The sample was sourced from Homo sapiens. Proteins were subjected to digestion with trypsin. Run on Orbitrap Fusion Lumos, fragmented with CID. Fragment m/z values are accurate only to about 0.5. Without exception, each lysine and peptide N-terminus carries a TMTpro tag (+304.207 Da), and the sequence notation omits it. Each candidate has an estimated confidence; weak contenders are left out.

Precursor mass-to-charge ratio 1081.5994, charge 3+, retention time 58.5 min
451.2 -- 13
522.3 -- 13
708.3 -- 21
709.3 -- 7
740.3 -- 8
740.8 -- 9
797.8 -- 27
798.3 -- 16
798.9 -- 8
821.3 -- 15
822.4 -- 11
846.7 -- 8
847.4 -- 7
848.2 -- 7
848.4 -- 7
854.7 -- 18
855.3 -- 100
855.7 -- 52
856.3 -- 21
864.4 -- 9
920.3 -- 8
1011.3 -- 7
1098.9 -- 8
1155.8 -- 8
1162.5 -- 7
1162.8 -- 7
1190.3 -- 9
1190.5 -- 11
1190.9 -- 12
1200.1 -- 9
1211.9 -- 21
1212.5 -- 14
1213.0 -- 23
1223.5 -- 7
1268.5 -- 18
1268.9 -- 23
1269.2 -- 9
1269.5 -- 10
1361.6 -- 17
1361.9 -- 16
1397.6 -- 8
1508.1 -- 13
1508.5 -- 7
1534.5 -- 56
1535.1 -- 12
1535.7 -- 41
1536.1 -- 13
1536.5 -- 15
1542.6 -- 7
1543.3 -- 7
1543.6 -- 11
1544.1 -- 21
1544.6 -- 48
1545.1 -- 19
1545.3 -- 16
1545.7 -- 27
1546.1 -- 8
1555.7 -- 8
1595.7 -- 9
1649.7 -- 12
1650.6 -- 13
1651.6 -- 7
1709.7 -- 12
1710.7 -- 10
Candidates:
- NGFIQS(-h2o)LKDDPSQSTNVLGEAK - fairly confident
Molecular formula: C124[13C]21H235N31[15N]6O45 | Explained intensity: 39% | Cleavages seen: 11 of 21 | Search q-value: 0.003 | Protein: Immunoglobulin G-binding protein A (spa, P38507) | Protein's organism: Staphylococcus aureus | Order not fixed by the main ion series: N1-Q5, K8-D9, P11-Q13, S14-N16, G19-E20
Ion assignments: 451.2 is y1 | 522.3 is y2 | 708.3 is y4 | 821.3 is y5 | 920.3 is y6 | 1534.5 is y12 | 1649.7 is y13 | 1098.9 is y15^2+ | 1155.8 is y16^2+ | 1190.5 is y17^2+ | 864.4 is b5 | 797.8 is b9^2+ | 855.3 is b10^2+ | 1011.3 is b13^2+ | 1162.5 is b16^2+ | 1211.9 is b17^2+ | 1268.5 is b18^2+ | 1361.6 is b20^2+ | 847.4 is b5-NH3 | 709.3 is y4 isotope | 1650.6 is y13 isotope